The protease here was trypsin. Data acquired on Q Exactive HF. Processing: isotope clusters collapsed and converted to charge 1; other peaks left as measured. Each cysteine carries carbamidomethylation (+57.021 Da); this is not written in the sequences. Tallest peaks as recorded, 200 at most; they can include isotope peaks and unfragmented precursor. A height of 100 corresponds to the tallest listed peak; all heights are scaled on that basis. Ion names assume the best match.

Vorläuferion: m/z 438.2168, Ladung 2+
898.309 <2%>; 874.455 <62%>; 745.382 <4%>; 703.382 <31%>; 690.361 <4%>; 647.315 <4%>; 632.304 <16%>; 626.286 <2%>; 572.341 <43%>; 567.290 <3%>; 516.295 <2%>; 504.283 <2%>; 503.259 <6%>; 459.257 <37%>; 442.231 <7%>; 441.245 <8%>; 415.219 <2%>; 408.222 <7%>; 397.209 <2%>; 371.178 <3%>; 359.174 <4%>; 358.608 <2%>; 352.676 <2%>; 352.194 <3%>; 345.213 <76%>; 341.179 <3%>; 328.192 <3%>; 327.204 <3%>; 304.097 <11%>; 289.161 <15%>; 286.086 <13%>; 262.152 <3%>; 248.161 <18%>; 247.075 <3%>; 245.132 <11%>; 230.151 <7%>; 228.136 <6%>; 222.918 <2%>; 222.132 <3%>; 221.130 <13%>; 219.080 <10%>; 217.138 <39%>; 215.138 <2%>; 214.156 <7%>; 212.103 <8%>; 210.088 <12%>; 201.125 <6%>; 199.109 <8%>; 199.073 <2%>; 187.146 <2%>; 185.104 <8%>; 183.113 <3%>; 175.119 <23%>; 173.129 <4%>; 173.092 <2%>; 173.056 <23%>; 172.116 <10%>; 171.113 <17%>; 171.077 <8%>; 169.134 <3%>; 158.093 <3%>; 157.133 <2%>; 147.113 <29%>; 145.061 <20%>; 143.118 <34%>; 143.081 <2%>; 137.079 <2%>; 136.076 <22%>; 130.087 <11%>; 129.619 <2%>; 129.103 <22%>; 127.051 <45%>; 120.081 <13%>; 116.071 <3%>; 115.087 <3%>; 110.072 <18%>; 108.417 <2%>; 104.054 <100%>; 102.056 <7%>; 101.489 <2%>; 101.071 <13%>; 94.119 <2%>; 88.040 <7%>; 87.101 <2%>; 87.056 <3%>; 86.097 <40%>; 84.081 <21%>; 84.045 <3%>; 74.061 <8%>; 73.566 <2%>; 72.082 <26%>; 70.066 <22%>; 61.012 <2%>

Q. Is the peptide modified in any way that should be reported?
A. Negative.

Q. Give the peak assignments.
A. y1 at 147.113, y2 at 248.161, y3 at 345.213, y4 at 459.257, y5 at 572.341, y6 at 703.382, y6++ at 352.194, b2 at 173.056, b3 at 304.097, y1-H2O at 129.103, y1-NH3 at 130.087, y2-H2O at 230.151, y3-H2O at 327.204, y4-H2O at 441.245, y4-NH3 at 442.231, y4-H2O++ at 221.130, b3-H2O at 286.086, a2 at 145.061, internal-PT-CO at 171.113, internal-PT at 199.109, internal-NP at 212.103, internal-ML-CO at 217.138, internal-DM-CO at 219.080, internal-LN at 228.136, internal-ML at 245.132, internal-DM at 247.075, internal-MLN at 359.174, immonium P at 70.066, immonium T at 74.061, immonium K-NH3 at 84.081, immonium L/I at 86.097, immonium N at 87.056, immonium D at 88.040, immonium M at 104.054, immonium L/I iso1 at 87.101

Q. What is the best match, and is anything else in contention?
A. GDMLNPTK (near certain, 99%)

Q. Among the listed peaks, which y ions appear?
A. y1, y2, y3, y4, y5 and y6.

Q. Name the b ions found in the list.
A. b2 and b3.

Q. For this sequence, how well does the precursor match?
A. With a calculated m/z of 438.2182, the error comes to -3.2 ppm.